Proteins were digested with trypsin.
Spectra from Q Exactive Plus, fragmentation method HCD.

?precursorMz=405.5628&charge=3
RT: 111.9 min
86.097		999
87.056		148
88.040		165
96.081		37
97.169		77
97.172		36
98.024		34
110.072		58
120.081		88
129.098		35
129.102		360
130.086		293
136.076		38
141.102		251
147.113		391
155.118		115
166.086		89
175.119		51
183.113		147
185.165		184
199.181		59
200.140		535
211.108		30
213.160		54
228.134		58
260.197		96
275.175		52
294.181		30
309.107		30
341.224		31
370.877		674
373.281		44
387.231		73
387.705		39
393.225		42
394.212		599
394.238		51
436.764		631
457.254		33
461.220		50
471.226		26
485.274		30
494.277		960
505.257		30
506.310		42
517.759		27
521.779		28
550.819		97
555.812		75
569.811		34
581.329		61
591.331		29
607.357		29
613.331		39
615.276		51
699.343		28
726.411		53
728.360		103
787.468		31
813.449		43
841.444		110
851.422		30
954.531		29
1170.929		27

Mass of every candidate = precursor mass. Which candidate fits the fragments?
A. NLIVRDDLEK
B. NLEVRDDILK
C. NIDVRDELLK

The peptide is NIDVRDELLK (C).

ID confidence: firm, 99%
Fragment matches: immonium L/I = 86.097, a1 = 87.056, immonium D = 88.040, y1-18 = 129.102, y1-17 = 130.086, y1 = 147.113, a2 = 200.140, b2-17 = 211.108, b2 = 228.134, y2 = 260.197, y3 = 373.281, y6^2 = 387.231, y7^2 = 436.764, y8-18^2 = 485.274, y8^2 = 494.277, y9^2 = 550.819